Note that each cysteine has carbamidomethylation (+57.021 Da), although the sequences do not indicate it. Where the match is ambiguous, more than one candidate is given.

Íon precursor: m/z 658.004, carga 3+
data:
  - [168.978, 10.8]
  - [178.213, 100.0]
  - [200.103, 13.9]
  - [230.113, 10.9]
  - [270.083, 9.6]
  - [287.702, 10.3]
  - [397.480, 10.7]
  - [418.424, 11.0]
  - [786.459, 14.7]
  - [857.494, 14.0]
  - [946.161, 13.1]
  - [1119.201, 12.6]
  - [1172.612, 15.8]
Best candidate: SAAQAAAQTNSNAAGK(+114.04)QLR
Assignment confidence: tentative
Neutral mass: 1970.990 Da
Identified fragments: y6 = 786.46, y7 +A = 857.49, y10 +NSN = 1172.61, b3 +SAA = 230.11, int. AAG = 200.10

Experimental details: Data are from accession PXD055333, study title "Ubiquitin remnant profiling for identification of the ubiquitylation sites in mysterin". Sample source (organism): Homo sapiens. Digest: trypsin. For these measurements the instrument was Orbitrap Fusion Lumos and fragmentation was done by HCD.